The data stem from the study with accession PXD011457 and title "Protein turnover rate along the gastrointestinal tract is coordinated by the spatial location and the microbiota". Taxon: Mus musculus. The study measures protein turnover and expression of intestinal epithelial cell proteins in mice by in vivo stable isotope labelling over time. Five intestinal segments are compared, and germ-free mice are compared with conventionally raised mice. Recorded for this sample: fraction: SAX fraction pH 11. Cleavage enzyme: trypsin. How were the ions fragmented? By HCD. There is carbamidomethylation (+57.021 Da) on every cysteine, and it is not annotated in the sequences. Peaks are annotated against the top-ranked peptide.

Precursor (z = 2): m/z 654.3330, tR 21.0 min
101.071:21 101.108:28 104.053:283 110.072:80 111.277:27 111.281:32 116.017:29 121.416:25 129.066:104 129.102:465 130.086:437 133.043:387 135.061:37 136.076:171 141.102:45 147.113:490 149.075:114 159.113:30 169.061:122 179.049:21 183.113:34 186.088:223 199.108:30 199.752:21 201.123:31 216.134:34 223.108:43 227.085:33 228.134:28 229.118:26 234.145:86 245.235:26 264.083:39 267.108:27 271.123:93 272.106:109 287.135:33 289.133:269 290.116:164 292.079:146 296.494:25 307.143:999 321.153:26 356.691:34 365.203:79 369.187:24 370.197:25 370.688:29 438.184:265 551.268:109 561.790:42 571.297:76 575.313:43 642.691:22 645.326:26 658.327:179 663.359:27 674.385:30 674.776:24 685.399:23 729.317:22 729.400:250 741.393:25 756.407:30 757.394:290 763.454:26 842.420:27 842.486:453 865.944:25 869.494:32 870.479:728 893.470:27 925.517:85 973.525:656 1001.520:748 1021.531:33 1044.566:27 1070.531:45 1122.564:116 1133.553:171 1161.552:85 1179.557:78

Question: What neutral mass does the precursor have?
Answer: In daltons, 1306.651, from (m/z − 1.00728) × 2.

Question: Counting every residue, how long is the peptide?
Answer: 11 residues in total.

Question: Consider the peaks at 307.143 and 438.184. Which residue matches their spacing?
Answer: Spacing 131.041 -> methionine (M), residue mass 131.040.

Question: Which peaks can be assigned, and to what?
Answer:
y1 +K: 147.113
y2 +C: 307.143
y3 +M: 438.184
y4 +L: 551.268
y6²⁺ +SV: 369.187
y7 +R: 893.470
y8 +Q: 1021.531
y9²⁺ +T: 561.790
b2 +GQ: 186.088
b3 +T: 287.135
b5 +QR: 571.297
b6 +S: 658.327
b7 +V: 757.394
b8 +L: 870.479
b9 +M: 1001.520
b10 +C: 1161.552
y1-H2O: 129.102
y1-NH3: 130.086
y2-H2O: 289.133
y2-NH3: 290.116
b2-NH3: 169.061
b6-NH3²⁺: 321.153
b7-H2O²⁺: 370.197
b7-NH3²⁺: 370.688
a7: 729.400
a8: 842.486
a9: 973.525
a10: 1133.553
p-H2O²⁺: 645.326
int(MC-CO): 264.083
int(MC): 292.079
imm(Q): 101.071
imm(K): 101.108
imm(M): 104.053
imm(C(cam)): 133.043

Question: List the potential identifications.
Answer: {"GQTQRSVLMCK": "secure"}

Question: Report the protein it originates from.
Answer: Mitochondrial Rho GTPase 2 (Rhot2, Q8JZN7), residues 411 to 421 (shared; other genes: 1).

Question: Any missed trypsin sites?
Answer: The chain stayed uncut after R5, which makes 1.